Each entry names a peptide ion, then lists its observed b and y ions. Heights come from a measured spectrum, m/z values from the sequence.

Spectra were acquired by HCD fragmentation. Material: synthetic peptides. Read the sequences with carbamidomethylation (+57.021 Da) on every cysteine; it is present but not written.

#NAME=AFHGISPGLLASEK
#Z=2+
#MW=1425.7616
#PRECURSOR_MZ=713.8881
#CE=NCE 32
(147.113, 14) (y1)
(219.113, 1) (b2)
(276.155, 7) (y2)
(356.172, 47) (b3)
(363.187, 21) (y3)
(384.195, 1) (b8²⁺)
(407.737, 1) (y8²⁺)
(413.193, 36) (b4)
(434.225, 22) (y4)
(440.737, 4) (b9²⁺)
(451.253, 1) (y9²⁺)
(497.279, 5) (b10²⁺)
(526.277, 19) (b5)
(532.798, 2) (b11²⁺)
(547.309, 12) (y5)
(576.314, 2) (b12²⁺)
(604.835, 100) (y12²⁺)
(613.309, 14) (b6)
(660.393, 2) (y6)
(678.370, 5) (y13²⁺)
(717.414, 4) (y7)
(767.383, 4) (b8)
(814.467, 41) (y8)
(880.468, 12) (b9)
(901.499, 45) (y9)
(993.552, 5) (b10)
(1014.583, 13) (y10)
(1064.589, 3) (b11)
(1071.604, 53) (y11)
(1151.621, 1) (b12)
(1208.663, 4) (y12)
(1280.663, 2) (b13)
(1355.732, 1) (y13)
END

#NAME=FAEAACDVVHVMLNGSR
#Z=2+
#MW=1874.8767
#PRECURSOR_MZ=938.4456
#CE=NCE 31
(175.119, 9) (y1)
(219.113, 35) (b2)
(348.155, 34) (b3)
(419.193, 19) (b4)
(433.215, 14) (y4)
(490.230, 11) (b5)
(546.299, 19) (y5)
(677.340, 57) (y6)
(693.834, 16) (y12²⁺)
(729.353, 16) (y13²⁺)
(764.872, 43) (y14²⁺)
(765.287, 8) (b7)
(776.408, 43) (y7)
(829.393, 29) (y15²⁺)
(864.911, 10) (y16²⁺)
(913.467, 100) (y8)
(1012.536, 71) (y9)
(1100.483, 19) (b10)
(1111.604, 30) (y10)
(1199.551, 14) (b11)
(1226.631, 40) (y11)
(1386.662, 57) (y12)
(1457.699, 36) (y13)
(1528.736, 16) (y14)
END

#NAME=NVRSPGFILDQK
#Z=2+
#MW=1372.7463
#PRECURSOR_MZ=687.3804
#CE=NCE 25
(147.113, 16) (y1)
(214.119, 2) (b2)
(275.171, 94) (y2)
(370.220, 8) (b3)
(390.198, 21) (y3)
(436.243, 6) (b8²⁺)
(457.252, 9) (b4)
(492.785, 5) (b9²⁺)
(503.282, 15) (y4)
(550.298, 7) (b10²⁺)
(580.825, 3) (y10²⁺)
(611.326, 1) (b6)
(614.328, 6) (b11²⁺)
(616.366, 6) (y5)
(630.359, 1) (y11²⁺)
(758.394, 14) (b7)
(871.478, 29) (b8)
(917.509, 7) (y8)
(984.562, 25) (b9)
(1004.541, 6) (y9)
(1099.589, 100) (b10)
(1160.642, 2) (y10)
(1227.648, 17) (b11)
END

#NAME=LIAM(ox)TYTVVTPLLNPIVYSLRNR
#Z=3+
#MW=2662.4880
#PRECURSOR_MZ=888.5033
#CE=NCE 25
(175.119, 2) (y1)
(227.175, 21) (b2)
(298.213, 12) (b3)
(323.193, 2) (y5²⁺)
(445.248, 13) (b4)
(546.296, 11) (b5)
(559.327, 3) (y9²⁺)
(616.349, 3) (y10²⁺)
(672.891, 2) (y11²⁺)
(709.359, 10) (b6)
(777.959, 49) (y13²⁺)
(810.407, 4) (b7)
(828.483, 61) (y14²⁺)
(878.017, 99) (y15²⁺)
(909.475, 6) (b8)
(927.552, 50) (y16²⁺)
(978.075, 100) (y17²⁺)
(1059.607, 47) (y18²⁺)
(1110.131, 41) (y19²⁺)
(1183.649, 10) (y20²⁺)
(1219.167, 23) (y21²⁺)
END

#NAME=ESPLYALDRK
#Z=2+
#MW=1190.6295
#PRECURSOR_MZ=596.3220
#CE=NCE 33
(147.113, 19) (y1)
(217.082, 11) (b2)
(303.214, 16) (y2)
(314.135, 4) (b3)
(383.216, 6) (y6²⁺)
(418.241, 8) (y3)
(427.219, 6) (b4)
(439.758, 4) (y7²⁺)
(488.285, 100) (y8²⁺)
(531.325, 18) (y4)
(531.801, 11) (y9²⁺)
(590.282, 4) (b5)
(602.362, 51) (y5)
(765.425, 64) (y6)
(878.509, 18) (y7)
(889.430, 4) (b8)
(975.562, 16) (y8)
END

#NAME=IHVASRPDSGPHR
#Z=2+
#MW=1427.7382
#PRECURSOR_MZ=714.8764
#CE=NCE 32
(175.119, 41) (y1)
(251.150, 36) (b2)
(350.219, 22) (b3)
(553.284, 100) (y5)
(658.334, 10) (y12²⁺)
(765.364, 23) (y7)
(876.469, 79) (b8)
(1254.634, 27) (b12)
END

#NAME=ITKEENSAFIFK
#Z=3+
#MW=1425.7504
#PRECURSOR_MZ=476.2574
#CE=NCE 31
(147.113, 34) (y1)
(204.136, 2) (y3²⁺)
(215.139, 14) (b2)
(277.670, 6) (y4²⁺)
(294.181, 65) (y2)
(343.234, 6) (b3)
(401.701, 4) (b7²⁺)
(407.265, 23) (y3)
(437.219, 2) (b8²⁺)
(472.277, 2) (b4)
(510.753, 4) (b9²⁺)
(554.334, 51) (y4)
(601.319, 7) (b5)
(606.817, 33) (y10²⁺)
(625.371, 22) (y5)
(640.830, 3) (b11²⁺)
(657.340, 100) (y11²⁺)
(712.403, 18) (y6)
(715.362, 5) (b6)
(802.394, 5) (b7)
(826.446, 12) (y7)
(873.431, 3) (b8)
(955.488, 13) (y8)
(1020.500, 9) (b9)
(1084.531, 33) (y9)
END

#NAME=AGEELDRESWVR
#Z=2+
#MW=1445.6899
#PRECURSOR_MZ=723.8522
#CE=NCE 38
(129.066, 20) (b2)
(175.119, 100) (y1)
(258.108, 32) (b3)
(274.187, 9) (y2)
(387.151, 16) (b4)
(416.725, 91) (y6²⁺)
(460.267, 10) (y3)
(474.238, 4) (y7²⁺)
(530.780, 22) (y8²⁺)
(547.299, 34) (y4)
(595.302, 28) (y9²⁺)
(615.262, 2) (b6)
(659.823, 2) (y10²⁺)
(676.341, 27) (y5)
(688.334, 2) (y11²⁺)
(771.363, 10) (b7)
(832.442, 4) (y6)
(900.406, 9) (b8)
(987.438, 20) (b9)
(1173.517, 27) (b10)
(1272.585, 11) (b11)
END

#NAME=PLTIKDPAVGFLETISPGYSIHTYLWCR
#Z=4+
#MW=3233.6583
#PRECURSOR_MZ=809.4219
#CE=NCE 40
(175.119, 63) (y1)
(211.144, 100) (b2)
(312.192, 53) (b3)
(335.150, 20) (y2)
(425.276, 16) (b4)
(468.282, 12) (b9²⁺)
(496.792, 21) (b10²⁺)
(518.245, 36) (y7²⁺)
(518.250, 36) (y12³⁺)
(521.229, 32) (y3)
(553.371, 9) (b5)
(570.327, 18) (b11²⁺)
(618.303, 12) (y9²⁺)
(634.313, 30) (y4)
(668.398, 26) (b6)
(699.835, 11) (y10²⁺)
(728.346, 23) (y11²⁺)
(776.872, 56) (y12²⁺)
(797.376, 42) (y5)
(820.388, 32) (y13²⁺)
(836.488, 17) (b8)
(898.424, 74) (y6)
(935.556, 10) (b9)
(1035.483, 78) (y7)
(1139.646, 23) (b11)
(1148.567, 22) (y8)
(1235.599, 42) (y9)
(1235.615, 42) (y21²⁺)
(1455.684, 19) (y11)
(1552.737, 39) (y12)
(1639.769, 15) (y13)
END

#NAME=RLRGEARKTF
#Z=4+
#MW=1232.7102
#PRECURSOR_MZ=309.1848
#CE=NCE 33
(166.086, 100) (y1)
(213.650, 40) (b3²⁺)
(242.161, 19) (b4²⁺)
(270.192, 60) (b2)
(280.503, 68) (b7³⁺)
(306.682, 78) (b5²⁺)
(323.202, 92) (b8³⁺)
(342.201, 61) (b6²⁺)
(420.252, 38) (b7²⁺)
(683.395, 17) (b6)
END

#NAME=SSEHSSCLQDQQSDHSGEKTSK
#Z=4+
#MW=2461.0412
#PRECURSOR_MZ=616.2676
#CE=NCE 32
(147.113, 14) (y1)
(234.145, 12) (y2)
(335.193, 8) (y3)
(388.137, 16) (b7²⁺)
(437.225, 13) (y8²⁺)
(444.679, 9) (b8²⁺)
(463.287, 10) (y4)
(538.254, 9) (y10²⁺)
(602.284, 11) (y11²⁺)
(615.237, 14) (b6)
(666.313, 14) (y12²⁺)
(723.826, 100) (y13²⁺)
(736.384, 17) (y7)
(775.268, 64) (b7)
(787.856, 30) (y14²⁺)
(873.442, 16) (y8)
(888.352, 25) (b8)
(1075.501, 11) (y10)
END

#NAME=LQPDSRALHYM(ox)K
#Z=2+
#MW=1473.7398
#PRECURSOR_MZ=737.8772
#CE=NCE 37
(147.113, 34) (y1)
(242.150, 100) (b2)
(294.148, 75) (y2)
(389.699, 12) (y6²⁺)
(457.212, 32) (y3)
(509.775, 28) (b9²⁺)
(511.266, 28) (y8²⁺)
(591.307, 12) (b10²⁺)
(594.270, 14) (y4)
(617.306, 40) (y10²⁺)
(697.363, 11) (b6)
(768.400, 14) (b7)
(778.392, 16) (y6)
(881.484, 36) (b8)
(1018.543, 42) (b9)
(1021.525, 36) (y8)
(1181.606, 15) (b10)
(1233.604, 80) (y10)
END

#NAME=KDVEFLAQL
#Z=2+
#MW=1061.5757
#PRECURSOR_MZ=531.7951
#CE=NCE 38
(132.102, 85) (y1)
(244.129, 40) (b2)
(260.160, 23) (y2)
(331.198, 3) (y3)
(343.198, 19) (b3)
(472.240, 29) (b4)
(619.309, 100) (b5)
(732.393, 70) (b6)
(803.430, 40) (b7)
(931.488, 10) (b8)
END